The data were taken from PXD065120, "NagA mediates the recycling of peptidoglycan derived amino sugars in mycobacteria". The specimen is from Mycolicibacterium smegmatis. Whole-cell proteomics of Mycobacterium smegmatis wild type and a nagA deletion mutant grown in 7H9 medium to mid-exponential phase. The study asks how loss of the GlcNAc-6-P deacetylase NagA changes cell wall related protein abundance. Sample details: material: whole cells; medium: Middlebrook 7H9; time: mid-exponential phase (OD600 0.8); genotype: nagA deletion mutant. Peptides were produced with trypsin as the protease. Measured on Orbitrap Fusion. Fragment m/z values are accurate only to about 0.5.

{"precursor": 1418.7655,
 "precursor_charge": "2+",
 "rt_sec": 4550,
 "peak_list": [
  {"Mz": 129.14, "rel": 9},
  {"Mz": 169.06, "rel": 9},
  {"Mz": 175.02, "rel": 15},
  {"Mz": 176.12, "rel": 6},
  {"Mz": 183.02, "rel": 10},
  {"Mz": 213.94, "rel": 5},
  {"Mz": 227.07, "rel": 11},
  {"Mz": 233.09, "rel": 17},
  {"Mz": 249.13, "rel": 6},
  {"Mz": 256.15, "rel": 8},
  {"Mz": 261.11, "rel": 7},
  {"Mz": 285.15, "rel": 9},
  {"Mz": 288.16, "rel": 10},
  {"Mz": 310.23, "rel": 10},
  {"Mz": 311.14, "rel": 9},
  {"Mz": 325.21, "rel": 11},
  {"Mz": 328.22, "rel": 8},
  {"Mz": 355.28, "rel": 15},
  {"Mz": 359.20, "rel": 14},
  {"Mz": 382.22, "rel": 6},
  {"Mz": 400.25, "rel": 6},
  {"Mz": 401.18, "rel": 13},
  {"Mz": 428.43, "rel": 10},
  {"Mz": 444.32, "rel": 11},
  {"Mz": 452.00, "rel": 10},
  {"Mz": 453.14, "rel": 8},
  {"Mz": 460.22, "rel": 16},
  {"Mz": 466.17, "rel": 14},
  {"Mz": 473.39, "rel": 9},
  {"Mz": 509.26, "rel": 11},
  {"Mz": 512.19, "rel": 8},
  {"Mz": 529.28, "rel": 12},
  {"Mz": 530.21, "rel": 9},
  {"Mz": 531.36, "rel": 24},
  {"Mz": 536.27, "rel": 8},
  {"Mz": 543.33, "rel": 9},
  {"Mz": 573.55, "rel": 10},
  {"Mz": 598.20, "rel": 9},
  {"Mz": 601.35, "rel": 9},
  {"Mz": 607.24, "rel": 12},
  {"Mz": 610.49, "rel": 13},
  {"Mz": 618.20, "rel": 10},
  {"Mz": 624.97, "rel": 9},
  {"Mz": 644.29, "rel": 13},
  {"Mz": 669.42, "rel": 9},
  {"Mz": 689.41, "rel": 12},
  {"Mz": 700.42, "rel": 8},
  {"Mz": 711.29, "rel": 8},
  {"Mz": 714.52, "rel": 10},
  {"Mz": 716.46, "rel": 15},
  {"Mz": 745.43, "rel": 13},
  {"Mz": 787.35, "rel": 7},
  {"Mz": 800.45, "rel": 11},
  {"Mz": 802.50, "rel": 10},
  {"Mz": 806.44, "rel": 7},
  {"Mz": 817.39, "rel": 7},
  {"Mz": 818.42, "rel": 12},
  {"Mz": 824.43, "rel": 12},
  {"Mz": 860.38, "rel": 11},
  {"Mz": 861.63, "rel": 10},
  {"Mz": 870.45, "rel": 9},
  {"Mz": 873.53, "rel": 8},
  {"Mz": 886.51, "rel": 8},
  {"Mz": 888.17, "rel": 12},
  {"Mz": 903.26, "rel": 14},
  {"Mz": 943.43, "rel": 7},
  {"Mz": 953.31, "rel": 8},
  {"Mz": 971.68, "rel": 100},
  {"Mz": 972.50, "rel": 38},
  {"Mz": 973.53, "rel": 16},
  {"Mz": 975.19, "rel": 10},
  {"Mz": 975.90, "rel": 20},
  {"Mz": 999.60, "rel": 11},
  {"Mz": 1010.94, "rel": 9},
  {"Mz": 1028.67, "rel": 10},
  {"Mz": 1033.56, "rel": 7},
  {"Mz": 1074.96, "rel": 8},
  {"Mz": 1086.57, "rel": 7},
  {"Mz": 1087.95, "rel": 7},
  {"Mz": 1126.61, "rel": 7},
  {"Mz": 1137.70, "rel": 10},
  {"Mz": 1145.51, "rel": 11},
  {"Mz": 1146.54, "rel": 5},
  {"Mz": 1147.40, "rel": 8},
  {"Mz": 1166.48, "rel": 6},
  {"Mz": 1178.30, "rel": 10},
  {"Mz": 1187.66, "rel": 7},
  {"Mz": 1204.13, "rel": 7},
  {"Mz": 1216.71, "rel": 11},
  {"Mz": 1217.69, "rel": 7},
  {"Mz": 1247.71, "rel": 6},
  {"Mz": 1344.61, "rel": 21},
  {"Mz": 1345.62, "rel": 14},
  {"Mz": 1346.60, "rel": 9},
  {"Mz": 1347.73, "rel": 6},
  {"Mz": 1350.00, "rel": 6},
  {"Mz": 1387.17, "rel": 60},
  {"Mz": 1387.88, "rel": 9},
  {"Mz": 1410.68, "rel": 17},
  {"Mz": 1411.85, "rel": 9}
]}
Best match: M(ox)LGTQAAGAAPLVTGAPVKDPETIATAIR
Chance of being right: 99%
Formula: C123H210N34O40S
Theoretical neutral mass: 2835.5164 Da
Mass error: +0.0 ppm
Share of listed intensity explained: 34%
Bond coverage: 15 of 28
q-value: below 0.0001
Organism: Mycolicibacterium smegmatis
Neutral mass: 2835.516 Da
Order not fixed by the main ion series: M1-L2, G3-A6, G8-A9, P11-A16, P17-K19, P21-E22
Matched peaks: 175.02 = y1 | 233.09 = a2 | 261.11 = b2 | 288.16 = y2 | 359.20 = y3 | 401.18 = b4-H2O | 460.22 = y4 | 529.28 = b5-H2O | 531.36 = y5 | 601.35 = b6-NH3 | 618.20 = b6 | 644.29 = y6 | 689.41 = b7 | 745.43 = y7 | 800.45 = b9-NH3 | 817.39 = b9 | 860.38 = a10 | 870.45 = b10-H2O | 971.68 = y9 | 972.50 = y9 M+1 | 975.19 = y19^2 | 1086.57 = y10 | 1410.68 = y13 | 1411.85 = y13 M+1